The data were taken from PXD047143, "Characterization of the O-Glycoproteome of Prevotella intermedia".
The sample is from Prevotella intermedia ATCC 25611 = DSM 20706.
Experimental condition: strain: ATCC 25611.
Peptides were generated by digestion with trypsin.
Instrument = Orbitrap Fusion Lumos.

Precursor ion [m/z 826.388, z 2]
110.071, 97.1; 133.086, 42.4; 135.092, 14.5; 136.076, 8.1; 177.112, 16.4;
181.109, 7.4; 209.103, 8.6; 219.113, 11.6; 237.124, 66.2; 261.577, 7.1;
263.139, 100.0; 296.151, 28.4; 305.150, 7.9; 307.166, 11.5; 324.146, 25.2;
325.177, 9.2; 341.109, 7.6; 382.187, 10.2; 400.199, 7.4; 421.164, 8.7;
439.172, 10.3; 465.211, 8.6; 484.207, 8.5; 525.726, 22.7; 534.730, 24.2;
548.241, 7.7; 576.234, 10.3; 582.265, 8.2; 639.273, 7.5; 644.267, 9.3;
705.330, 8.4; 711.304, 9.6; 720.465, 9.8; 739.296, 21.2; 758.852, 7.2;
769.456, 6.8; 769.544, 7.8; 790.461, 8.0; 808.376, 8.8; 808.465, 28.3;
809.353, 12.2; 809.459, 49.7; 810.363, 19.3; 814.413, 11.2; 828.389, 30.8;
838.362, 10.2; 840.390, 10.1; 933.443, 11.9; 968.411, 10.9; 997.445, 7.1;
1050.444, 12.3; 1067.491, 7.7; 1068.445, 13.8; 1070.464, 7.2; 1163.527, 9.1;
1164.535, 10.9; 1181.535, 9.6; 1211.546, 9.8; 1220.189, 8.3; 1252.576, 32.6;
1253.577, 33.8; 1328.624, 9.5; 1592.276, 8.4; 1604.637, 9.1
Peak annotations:
m/z 263.139: y2 +PF
m/z 400.199: y3 +H
m/z 814.413: y7
m/z 1328.624: y11
m/z 324.146: b2 +HW
m/z 439.172: b3 +D
m/z 576.234: b4 +H
m/z 739.296: b5 +Y
m/z 838.362: b6 +V
m/z 484.207: b7^2 +E
m/z 1068.445: b8 +T
m/z 534.730: b8^2
m/z 1181.535: b9 +I
m/z 1252.576: b10 +A
m/z 382.187: y3-H2O
m/z 421.164: b3-H2O
m/z 1050.444: b8-H2O
m/z 525.726: b8-H2O^2
m/z 1163.527: b9-H2O
m/z 582.265: b9-H2O^2
m/z 296.151: a2
m/z 548.241: a4
m/z 711.304: a5
m/z 181.109: internal AH-CO
m/z 209.103: internal AH
m/z 110.071: imm H
m/z 136.076: imm Y
m/z 1164.535: b9-H2O M+1
m/z 1253.577: b10 M+1
ID: HWDHYVETIAHPF [secure, 99%]
Calculated monoisotopic mass: 1650.7579 Da
Bonds covered: 10 of 12
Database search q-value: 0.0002
Observed mass: 1650.761 Da
Order not shown by the fragments: H1-W2, P12-F13